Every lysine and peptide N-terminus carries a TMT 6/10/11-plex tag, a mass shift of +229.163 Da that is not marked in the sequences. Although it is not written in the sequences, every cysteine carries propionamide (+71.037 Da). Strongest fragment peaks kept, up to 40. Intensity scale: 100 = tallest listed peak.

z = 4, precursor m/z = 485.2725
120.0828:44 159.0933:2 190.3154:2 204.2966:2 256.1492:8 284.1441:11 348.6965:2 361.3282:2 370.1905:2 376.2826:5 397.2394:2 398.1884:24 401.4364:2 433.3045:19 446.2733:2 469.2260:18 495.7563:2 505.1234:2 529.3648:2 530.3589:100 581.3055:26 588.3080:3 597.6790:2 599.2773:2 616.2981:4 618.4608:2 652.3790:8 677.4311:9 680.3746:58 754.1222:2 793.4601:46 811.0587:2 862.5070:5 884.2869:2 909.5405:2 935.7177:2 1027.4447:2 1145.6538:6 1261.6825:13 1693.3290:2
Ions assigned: {"y1": 376.2826, "y2": 433.3045, "y3": 530.3589, "y4": 677.4311, "y6": 862.5070, "y8": 1145.6538, "b3": 581.3055, "b4": 680.3746, "b5": 793.4601, "b9": 1261.6825, "a4": 652.3790, "internal PW-CO": 256.1492, "internal PW": 284.1441, "internal PWN": 398.1884, "internal PWNA": 469.2260, "internal PWNAF": 616.2981, "imm(F)": 120.0828, "imm(W)": 159.0933}
ID: MYGVLPWNAFPGK
Est. probability: 99%
Share of listed intensity explained: 90%; Bonds covered: 8 of 12; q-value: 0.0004; Protein: Myelin proteolipid protein (Plp1, P60202); Location: 206-218; Taxon: Mus musculus

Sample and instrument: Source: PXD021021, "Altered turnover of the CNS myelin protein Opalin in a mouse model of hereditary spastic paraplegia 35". The sample was prepared from Mus musculus. Recorded for this sample: material: brain myelin; mixed conditions: wild type and FA2H knockout at 6, 13 and 17 months. The digest was prepared with trypsin. The spectra were recorded on LTQ Orbitrap Velos. These are deconvoluted peaks, so an ion of higher charge, the precursor included, can appear at its 1+ m/z.